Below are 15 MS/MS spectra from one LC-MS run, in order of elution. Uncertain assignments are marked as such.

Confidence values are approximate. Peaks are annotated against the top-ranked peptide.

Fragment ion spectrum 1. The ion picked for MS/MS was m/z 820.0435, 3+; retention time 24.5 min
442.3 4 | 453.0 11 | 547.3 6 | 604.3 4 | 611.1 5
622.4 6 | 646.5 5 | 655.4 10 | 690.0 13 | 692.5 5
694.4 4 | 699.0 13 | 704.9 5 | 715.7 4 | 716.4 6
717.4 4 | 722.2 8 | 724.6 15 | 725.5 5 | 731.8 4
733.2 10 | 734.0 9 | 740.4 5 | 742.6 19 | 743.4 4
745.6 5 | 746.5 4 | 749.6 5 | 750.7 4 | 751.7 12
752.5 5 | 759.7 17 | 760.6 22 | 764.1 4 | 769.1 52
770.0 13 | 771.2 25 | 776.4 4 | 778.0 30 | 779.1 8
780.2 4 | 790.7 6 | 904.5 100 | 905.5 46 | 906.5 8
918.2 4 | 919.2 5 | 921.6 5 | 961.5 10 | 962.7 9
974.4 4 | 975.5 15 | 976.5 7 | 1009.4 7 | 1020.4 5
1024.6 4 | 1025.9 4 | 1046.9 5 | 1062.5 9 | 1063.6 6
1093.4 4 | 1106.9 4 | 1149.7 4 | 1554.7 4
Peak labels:
* 622.4 = y6
* 904.5 = y9 +PNA
* 453.0 = y9 2+
* 975.5 = y10 +A
* 1062.5 = y11 +S
* 442.3 = b5
* 1093.4 = b12
* 547.3 = b12 2+
* 655.4 = b14 2+ +TD
* 699.0 = b15 2+ +S
* 742.6 = b16 2+ +S
* 1554.7 = b17 +A
* 778.0 = b17 2+
* 604.3 = y6-H2O
* 690.0 = b15-H2O 2+
* 733.2 = b16-H2O 2+
* 769.1 = b17-H2O 2+
* 905.5 = y9 isotope
* 976.5 = y10 isotope
* 1063.6 = y11 isotope
Possible identities:
  AANNAAGH[Carbamidomethyl]GSNATDSSAPNATTATTK, 35%

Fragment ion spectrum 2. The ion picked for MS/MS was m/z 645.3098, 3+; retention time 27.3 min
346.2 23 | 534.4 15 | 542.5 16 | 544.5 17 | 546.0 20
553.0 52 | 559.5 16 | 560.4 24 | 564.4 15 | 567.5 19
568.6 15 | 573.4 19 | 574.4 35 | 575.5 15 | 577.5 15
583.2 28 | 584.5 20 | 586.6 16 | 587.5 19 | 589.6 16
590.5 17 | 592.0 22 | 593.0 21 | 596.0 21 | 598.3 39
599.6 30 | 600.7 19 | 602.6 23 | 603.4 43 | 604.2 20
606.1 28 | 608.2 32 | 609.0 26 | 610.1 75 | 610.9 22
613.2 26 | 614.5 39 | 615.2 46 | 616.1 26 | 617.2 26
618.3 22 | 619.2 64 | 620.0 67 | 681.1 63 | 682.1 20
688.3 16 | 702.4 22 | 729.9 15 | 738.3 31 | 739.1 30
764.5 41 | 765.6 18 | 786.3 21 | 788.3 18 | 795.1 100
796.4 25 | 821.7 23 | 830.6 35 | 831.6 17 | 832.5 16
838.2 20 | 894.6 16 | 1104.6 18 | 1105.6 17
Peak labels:
* 534.4 = y4
* 764.5 = y6 +TE
* 1104.6 = y9 +PDK
* 553.0 = y9 2+
* 681.1 = y11 2+ +KQ
* 738.3 = y12 2+ +D
* 795.1 = y13 2+ +L
* 346.2 = b2 +[Carbamidomethyl]-C[Carbamidomethyl]Q
* 574.4 = b4 +LD
* 702.4 = b5 +K
* 830.6 = b6 +Q
* 838.2 = b13 2+
* 894.6 = b14 2+ +L
* 575.5 = b4 isotope
* 765.6 = y6 isotope
* 831.6 = b6 isotope
Possible identities:
  [Carbamidomethyl]-C[Carbamidomethyl]QLDKQPDKTEC[Carbamidomethyl]NLK, 70%

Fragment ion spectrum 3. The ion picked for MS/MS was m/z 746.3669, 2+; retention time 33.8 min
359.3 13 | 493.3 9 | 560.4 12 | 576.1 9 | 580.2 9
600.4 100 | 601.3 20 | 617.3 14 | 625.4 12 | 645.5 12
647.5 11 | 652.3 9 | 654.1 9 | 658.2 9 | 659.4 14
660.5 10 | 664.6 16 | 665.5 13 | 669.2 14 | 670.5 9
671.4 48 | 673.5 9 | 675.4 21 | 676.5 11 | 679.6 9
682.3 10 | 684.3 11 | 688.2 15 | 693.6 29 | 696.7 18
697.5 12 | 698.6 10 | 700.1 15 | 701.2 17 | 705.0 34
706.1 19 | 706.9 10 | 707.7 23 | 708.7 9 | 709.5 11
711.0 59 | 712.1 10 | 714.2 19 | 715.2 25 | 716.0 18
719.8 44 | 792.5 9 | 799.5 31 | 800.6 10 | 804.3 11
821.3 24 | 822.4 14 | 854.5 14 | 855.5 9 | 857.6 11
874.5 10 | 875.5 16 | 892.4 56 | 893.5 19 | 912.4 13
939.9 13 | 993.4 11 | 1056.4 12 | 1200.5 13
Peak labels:
* 359.3 = y3 +PSR
* 600.4 = y6 +PGS
* 671.4 = y7 +A
* 799.5 = y8 +Q
* 912.4 = y9 +L
* 1200.5 = y12 +SNS
* 493.3 = b4
* 580.2 = b5 +S
* 821.3 = b7 +LQ
* 892.4 = b8 +A
* 675.4 = b6-H2O
* 874.5 = b8-H2O
* 601.3 = y6 isotope
* 676.5 = b6-H2O isotope
* 800.6 = y8 isotope
* 822.4 = b7 isotope
* 893.5 = b8 isotope
Possible identities:
  [Carbamidomethyl]-YASNSLQAPGSPSR, 35%

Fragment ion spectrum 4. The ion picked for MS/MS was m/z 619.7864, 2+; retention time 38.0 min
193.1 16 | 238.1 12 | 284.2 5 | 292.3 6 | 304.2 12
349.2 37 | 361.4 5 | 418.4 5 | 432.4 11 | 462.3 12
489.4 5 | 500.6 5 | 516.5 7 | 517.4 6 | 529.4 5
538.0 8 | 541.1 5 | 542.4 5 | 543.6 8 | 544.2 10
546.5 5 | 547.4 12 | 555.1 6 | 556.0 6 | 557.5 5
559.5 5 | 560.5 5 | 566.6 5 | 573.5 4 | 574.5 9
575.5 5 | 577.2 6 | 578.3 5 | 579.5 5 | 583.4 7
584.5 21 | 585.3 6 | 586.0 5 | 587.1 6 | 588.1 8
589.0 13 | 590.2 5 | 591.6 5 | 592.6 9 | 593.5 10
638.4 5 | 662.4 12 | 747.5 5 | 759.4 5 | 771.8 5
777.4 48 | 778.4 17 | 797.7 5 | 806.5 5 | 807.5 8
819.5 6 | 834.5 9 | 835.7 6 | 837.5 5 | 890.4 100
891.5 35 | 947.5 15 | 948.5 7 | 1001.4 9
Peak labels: nothing assigned
Possible identities: none found

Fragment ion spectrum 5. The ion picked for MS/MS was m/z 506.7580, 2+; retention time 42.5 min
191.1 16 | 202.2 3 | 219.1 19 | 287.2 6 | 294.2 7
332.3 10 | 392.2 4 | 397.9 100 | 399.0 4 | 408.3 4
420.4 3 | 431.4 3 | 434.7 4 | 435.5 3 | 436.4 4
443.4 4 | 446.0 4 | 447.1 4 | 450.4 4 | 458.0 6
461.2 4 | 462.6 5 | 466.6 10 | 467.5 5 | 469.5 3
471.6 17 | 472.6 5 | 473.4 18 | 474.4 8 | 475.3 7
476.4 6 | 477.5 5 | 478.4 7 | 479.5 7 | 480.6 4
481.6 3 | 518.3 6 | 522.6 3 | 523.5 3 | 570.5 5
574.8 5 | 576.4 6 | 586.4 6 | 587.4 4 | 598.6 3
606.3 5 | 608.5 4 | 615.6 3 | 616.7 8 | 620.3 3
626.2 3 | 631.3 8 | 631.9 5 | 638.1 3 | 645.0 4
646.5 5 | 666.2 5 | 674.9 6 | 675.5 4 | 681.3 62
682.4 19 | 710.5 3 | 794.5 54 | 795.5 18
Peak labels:
* 294.2 = y2 +FK
* 408.3 = y3 +N
* 681.3 = y5 +E[Carbamidomethyl]S
* 794.5 = y6 +I
* 397.9 = y6 2+
* 471.6 = y7 2+ +F
* 219.1 = b2 +AF
* 332.3 = b3 +I
* 518.3 = b4 +E[Carbamidomethyl]
* 191.1 = a2
* 682.4 = y5 isotope
* 795.5 = y6 isotope
Possible identities:
  AFIE[Carbamidomethyl]SNFK, 75%

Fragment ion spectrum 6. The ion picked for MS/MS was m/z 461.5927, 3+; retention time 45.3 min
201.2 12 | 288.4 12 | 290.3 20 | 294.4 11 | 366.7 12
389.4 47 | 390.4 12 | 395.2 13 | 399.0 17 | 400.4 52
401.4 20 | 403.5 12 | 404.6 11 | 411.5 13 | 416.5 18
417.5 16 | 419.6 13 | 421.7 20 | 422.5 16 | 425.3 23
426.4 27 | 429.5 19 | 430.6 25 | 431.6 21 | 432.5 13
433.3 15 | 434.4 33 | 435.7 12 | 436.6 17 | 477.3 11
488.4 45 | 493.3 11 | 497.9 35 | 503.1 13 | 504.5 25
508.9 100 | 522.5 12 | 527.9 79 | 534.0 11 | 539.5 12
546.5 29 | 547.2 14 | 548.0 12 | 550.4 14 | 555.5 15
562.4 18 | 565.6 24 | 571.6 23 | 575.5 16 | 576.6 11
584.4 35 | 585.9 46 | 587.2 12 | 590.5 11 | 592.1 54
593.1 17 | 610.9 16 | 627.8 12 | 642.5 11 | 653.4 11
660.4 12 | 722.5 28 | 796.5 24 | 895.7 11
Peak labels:
* 290.3 = y2 +DR
* 389.4 = y3 +V
* 488.4 = y4 +V
* 294.4 = y5 2+ +V
* 400.4 = y7 2+ +PD
* 571.6 = y10 2+ +AD[Carbamidomethyl]V
* 584.4 = b5
* 796.5 = b7 +PD
* 399.0 = b7 2+
* 895.7 = b8 +V
* 497.9 = b9 2+ +V
* 390.4 = y3 isotope
Possible identities:
  KIAD[Carbamidomethyl]VPDVVVDR, 60%
  [Carbamidomethyl]-KIADVPDVVVDR, 5%
The fragments leave the site open.

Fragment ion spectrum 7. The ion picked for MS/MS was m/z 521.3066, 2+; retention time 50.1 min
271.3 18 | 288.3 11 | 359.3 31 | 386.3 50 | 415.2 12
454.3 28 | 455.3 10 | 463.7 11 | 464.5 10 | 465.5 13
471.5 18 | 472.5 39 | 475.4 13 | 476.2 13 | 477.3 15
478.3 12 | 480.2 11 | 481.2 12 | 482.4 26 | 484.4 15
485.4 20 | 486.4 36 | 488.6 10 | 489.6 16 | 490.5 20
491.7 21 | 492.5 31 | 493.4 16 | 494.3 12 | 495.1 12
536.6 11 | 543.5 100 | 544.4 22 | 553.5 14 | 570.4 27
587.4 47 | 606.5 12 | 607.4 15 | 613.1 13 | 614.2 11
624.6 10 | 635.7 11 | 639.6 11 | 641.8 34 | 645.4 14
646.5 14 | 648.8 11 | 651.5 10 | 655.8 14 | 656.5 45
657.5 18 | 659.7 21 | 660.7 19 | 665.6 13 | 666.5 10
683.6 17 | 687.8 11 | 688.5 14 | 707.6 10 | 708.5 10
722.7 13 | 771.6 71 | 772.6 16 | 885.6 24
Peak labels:
* 288.3 = y2 +IR
* 359.3 = y3 +A
* 472.5 = y4 +L
* 543.5 = y5 +A
* 656.5 = y6 +I
* 771.6 = y7 +D
* 885.6 = y8 +N
* 271.3 = b2 +[Carbamidomethyl]-VN
* 386.3 = b3 +D
* 570.4 = b5 +IA
* 544.4 = y5 isotope
* 657.5 = y6 isotope
* 772.6 = y7 isotope
Possible identities:
  [Carbamidomethyl]-VNDIALAIR, 65%

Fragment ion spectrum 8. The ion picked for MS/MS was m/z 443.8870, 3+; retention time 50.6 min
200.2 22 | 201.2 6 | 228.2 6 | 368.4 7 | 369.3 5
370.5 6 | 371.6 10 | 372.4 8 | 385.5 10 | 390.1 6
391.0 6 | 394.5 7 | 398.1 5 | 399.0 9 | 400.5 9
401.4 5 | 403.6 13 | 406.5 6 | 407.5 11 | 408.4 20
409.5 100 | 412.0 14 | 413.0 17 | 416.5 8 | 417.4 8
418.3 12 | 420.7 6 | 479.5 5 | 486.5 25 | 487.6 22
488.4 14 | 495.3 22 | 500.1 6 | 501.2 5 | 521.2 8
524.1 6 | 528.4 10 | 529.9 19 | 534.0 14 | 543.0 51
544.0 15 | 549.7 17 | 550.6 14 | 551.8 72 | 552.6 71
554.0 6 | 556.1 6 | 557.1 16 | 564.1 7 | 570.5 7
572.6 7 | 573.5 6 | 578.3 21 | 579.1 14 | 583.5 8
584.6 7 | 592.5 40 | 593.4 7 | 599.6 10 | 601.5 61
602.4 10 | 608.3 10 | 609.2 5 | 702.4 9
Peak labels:
* 399.0 = y3 +SHR
* 200.2 = y3 2+
* 601.5 = y10 2+
* 578.3 = b10 2+
Possible identities:
  KNGWGTM[Carbamidomethyl]VSHR, 20%
  KNGWGTMVSH[Carbamidomethyl]R, 10%
The fragments leave the site open.

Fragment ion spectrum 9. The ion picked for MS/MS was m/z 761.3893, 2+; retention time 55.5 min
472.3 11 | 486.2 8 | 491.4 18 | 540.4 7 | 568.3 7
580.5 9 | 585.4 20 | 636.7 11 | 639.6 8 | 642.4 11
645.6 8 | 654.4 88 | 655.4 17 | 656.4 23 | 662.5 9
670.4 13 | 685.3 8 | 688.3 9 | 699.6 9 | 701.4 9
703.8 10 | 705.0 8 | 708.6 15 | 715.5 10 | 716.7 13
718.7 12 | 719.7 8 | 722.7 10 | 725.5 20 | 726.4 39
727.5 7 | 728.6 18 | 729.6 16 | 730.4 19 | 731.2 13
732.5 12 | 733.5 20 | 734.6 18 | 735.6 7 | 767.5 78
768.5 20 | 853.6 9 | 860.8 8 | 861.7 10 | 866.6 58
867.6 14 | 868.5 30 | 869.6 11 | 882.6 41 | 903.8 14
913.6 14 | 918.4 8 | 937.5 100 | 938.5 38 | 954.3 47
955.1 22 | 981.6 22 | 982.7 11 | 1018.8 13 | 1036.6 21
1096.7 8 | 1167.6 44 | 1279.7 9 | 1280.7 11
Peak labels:
* 491.4 = y4
* 654.4 = y5 +Y
* 767.5 = y6 +I
* 866.6 = y7 +V
* 937.5 = y8 +A
* 1036.6 = y9 +V
* 1279.7 = y11 +DQ
* 486.2 = b4
* 585.4 = b5 +V
* 656.4 = b6 +A
* 868.5 = b8 +VI
* 568.3 = b5-NH3
* 655.4 = y5 isotope
* 768.5 = y6 isotope
* 867.6 = y7 isotope
* 869.6 = b8 isotope
* 938.5 = y8 isotope
Possible identities:
  IEDQVAVIYC[Carbamidomethyl]GVR, 99%
Formula: C66H108N18O21S | Source protein: ATP synthase subunit alpha, mitochondrial (blw, P35381) | Location: 480-492

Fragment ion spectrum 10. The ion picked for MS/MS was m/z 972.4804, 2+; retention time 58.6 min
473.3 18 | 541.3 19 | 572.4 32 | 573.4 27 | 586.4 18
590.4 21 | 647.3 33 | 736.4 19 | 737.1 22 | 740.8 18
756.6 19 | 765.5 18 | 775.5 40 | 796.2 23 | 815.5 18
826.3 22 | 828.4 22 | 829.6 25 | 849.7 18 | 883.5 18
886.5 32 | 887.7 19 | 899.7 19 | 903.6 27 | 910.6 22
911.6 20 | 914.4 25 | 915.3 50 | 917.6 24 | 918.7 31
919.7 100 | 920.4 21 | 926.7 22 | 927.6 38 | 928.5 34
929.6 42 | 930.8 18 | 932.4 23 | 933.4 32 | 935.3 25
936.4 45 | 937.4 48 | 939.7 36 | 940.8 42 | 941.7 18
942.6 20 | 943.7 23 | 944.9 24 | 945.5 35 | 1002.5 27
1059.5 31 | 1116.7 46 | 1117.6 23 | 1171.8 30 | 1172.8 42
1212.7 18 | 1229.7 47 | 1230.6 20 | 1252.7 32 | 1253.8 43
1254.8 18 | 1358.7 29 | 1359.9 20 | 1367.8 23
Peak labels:
* 647.3 = y5
* 775.5 = y6 +K
* 903.6 = y7 +Q
* 1002.5 = y8 +V
* 1116.7 = y9 +N
* 1229.7 = y10 +L
* 1358.7 = y11 +E
* 736.4 = y12 2+ +L
* 915.3 = y15 2+ +IED
* 473.3 = b4
* 586.4 = b5 +L
* 828.4 = b7 +EL
* 942.6 = b8 +N
* 1212.7 = y10-NH3
* 914.4 = a8
* 1117.6 = y9 isotope
* 1230.6 = y10 isotope
* 1359.9 = y11 isotope
Possible identities:
  DIEDLELNVQKAE[Carbamidomethyl]QDK, 35%
  DIEDLELNVQKAEQD[Carbamidomethyl]K, 30%
  DIEDLELNVQK[Carbamidomethyl]AEQDK, 5%
The fragments leave the site open.

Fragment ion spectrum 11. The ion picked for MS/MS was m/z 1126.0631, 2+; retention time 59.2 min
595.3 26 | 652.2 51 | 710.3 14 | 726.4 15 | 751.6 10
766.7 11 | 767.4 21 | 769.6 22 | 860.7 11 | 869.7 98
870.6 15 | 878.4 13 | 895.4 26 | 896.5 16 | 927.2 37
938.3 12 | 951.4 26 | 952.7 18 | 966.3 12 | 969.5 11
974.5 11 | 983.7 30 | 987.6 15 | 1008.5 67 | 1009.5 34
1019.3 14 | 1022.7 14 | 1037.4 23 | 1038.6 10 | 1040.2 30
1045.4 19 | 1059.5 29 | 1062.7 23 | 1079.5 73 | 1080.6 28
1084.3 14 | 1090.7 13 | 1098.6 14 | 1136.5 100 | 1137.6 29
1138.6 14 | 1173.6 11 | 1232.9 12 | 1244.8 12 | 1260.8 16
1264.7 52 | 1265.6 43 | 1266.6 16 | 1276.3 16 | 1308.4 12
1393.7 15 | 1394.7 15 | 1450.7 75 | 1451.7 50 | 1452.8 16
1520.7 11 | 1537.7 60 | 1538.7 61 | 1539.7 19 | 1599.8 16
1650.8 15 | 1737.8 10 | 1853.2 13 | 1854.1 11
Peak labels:
* 652.2 = y4
* 767.4 = y5 +D
* 895.4 = y6 +Q
* 1008.5 = y7 +L
* 1079.5 = y8 +A
* 1136.5 = y9 +G
* 1264.7 = y10 +K
* 1393.7 = y11 +E
* 1450.7 = y12 +G
* 1537.7 = y13 +S
* 769.6 = y13 2+
* 1650.8 = y14 +L
* 1737.8 = y15 +S
* 869.7 = y15 2+
* 927.2 = y16 2+ +D
* 983.7 = y17 2+ +L
* 1040.2 = y18 2+ +L
* 987.6 = b10
* 1599.8 = b16
* 878.4 = y6-NH3
* 1520.7 = y13-NH3
* 969.5 = b10-H2O
* 1098.6 = b11-NH3
* 896.5 = y6 isotope
* 1009.5 = y7 isotope
* 1080.6 = y8 isotope
* 1137.6 = y9 isotope
* 1265.6 = y10 isotope
* 1394.7 = y11 isotope
* 1451.7 = y12 isotope
* 1538.7 = y13 isotope
Possible identities:
  TALLDSLSGEKGALQDYQE[Carbamidomethyl]R, 55%
  TALLDSLSGEKGALQD[Carbamidomethyl]YQER, 10%
The fragments leave the site open.

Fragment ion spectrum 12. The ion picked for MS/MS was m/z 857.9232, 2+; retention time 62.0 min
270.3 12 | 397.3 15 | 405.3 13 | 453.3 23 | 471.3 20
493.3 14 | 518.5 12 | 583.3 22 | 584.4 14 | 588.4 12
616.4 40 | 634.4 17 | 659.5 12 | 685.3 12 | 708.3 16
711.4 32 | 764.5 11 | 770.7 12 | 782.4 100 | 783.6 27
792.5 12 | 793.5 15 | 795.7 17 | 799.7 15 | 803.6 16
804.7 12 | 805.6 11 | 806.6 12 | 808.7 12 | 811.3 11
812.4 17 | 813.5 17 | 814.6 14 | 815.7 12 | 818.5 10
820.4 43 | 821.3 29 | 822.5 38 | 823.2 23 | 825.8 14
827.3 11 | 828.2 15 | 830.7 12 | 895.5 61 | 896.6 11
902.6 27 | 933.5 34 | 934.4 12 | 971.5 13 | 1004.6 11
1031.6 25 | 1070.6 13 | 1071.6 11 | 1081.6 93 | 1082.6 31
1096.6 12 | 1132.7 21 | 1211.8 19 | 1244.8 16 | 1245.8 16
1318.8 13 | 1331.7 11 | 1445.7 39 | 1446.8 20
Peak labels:
* 397.3 = y3 +SYK
* 583.3 = y5 +DA
* 711.4 = y6 +Q
* 782.4 = y7 +A
* 895.5 = y8 +I
* 1081.6 = y9 +W
* 1244.8 = y10 +Y
* 1331.7 = y11 +S
* 1445.7 = y12 +N
* 270.3 = b2 +[Carbamidomethyl]-VL
* 471.3 = b4 +NS
* 634.4 = b5 +Y
* 820.4 = b6 +W
* 933.5 = b7 +I
* 1004.6 = b8 +A
* 1132.7 = b9 +Q
* 1318.8 = b11 +DA
* 453.3 = b4-H2O
* 616.4 = b5-H2O
* 792.5 = a6
* 783.6 = y7 isotope
* 821.3 = b6 isotope
* 896.6 = y8 isotope
* 934.4 = b7 isotope
* 1082.6 = y9 isotope
* 1446.8 = y12 isotope
Possible identities:
  [Carbamidomethyl]-VLNSYWIAQDASYK, 70%

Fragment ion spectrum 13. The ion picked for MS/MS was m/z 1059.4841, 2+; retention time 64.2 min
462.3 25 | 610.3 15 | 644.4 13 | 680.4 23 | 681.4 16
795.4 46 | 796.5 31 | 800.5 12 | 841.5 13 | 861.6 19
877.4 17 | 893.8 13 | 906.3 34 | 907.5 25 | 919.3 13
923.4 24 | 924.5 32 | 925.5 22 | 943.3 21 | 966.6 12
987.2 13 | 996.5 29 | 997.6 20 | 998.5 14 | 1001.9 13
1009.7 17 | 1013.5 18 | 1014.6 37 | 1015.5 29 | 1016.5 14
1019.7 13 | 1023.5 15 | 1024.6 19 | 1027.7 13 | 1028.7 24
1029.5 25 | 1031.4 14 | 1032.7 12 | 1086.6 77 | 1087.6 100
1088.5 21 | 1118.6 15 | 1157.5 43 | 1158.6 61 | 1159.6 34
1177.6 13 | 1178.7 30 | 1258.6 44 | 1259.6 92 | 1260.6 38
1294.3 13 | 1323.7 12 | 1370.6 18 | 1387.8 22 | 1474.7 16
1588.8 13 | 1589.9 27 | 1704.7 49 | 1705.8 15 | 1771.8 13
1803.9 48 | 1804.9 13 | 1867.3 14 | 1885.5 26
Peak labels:
* 462.3 = y4
* 680.4 = y6 +AF
* 795.4 = y7 +D
* 924.5 = y8 +Q[Deamidated]
* 1087.6 = y9 +Y
* 1158.6 = y10 +A
* 1259.6 = y11 +T
* 1387.8 = y12 +Q
* 1474.7 = y13 +S
* 1589.9 = y14 +D
* 1704.7 = y15 +D
* 1803.9 = y16 +V
* 644.4 = b6
* 1323.7 = b12
* 1771.8 = b16
* 841.5 = b8-H2O
* 1013.5 = b10-H2O
* 1177.6 = b11-NH3
* 925.5 = y8 isotope
* 1088.5 = y9 isotope
* 1159.6 = y10 isotope
* 1260.6 = y11 isotope
* 1705.8 = y15 isotope
* 1804.9 = y16 isotope
Possible identities:
  NTVVDDSQTAYQ[Deamidated]DAFDISK, 60%
  NTVVDDSQ[Deamidated]TAYQDAFDISK, 20%
The fragments leave the site open.

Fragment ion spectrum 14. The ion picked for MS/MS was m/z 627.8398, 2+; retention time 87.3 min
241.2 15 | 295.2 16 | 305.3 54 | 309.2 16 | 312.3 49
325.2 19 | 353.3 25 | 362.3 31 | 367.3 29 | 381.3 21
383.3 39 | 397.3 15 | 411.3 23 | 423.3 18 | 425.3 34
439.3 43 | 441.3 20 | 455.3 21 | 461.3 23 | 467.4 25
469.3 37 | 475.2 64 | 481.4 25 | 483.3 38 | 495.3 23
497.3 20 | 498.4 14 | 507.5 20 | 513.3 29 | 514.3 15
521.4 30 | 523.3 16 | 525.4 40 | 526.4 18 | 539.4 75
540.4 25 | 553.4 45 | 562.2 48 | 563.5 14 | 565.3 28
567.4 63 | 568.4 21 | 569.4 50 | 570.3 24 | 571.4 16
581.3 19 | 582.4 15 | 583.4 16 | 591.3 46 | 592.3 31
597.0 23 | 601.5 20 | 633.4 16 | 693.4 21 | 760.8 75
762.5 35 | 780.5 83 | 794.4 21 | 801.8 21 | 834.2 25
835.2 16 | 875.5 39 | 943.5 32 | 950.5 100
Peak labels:
* 305.3 = y3 +ASK
* 362.3 = y4 +G
* 461.3 = y5 +V
* 562.2 = y6 +T
* 633.4 = y7 +A
* 780.5 = y8 +F
* 943.5 = y9 +Y
* 241.2 = b2 +[Formyl]-VI
* 312.3 = b3 +A
* 475.2 = b4 +Y
* 693.4 = b6 +FA
* 794.4 = b7 +T
* 950.5 = b9 +VG
* 875.5 = b8-H2O
Possible identities:
  [Formyl]-VIAYFATVGASK, 90%
Formula: C59H91N13O17

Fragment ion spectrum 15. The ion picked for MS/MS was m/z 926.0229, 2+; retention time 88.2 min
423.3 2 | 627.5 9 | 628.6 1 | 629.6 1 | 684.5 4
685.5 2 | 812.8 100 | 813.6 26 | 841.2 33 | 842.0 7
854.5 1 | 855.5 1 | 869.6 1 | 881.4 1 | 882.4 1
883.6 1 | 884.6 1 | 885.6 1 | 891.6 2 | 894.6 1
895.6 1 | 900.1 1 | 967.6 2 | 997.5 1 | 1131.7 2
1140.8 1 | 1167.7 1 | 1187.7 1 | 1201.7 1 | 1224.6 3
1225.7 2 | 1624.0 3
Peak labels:
* 627.5 = y5
* 967.6 = y8 +LNI
* 1624.0 = y14
* 812.8 = y14 2+
* 1224.6 = b11
* 628.6 = y5 isotope
* 1225.7 = b11 isotope
Possible identities:
  [Carbamidomethyl]-GLPPVEAYLNIPELIR, 35%

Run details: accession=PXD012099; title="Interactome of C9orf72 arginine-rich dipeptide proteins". The sample derives from Drosophila melanogaster. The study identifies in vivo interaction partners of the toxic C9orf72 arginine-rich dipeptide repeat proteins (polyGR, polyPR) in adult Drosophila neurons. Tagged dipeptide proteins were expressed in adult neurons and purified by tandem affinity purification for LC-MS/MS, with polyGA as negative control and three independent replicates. Conditions of this sample: material: brain (adult neurons); genotype: elavGS-driven polyPR (90-100 repeats) with GSTAP tag; treatment: bait: polyPR; extract: tandem affinity purification (GSTAP). Enzyme: trypsin. MS instrument: LTQ Orbitrap Velos | fragmentation: CID. MS2 resolution: low (0.5 m/z tolerance).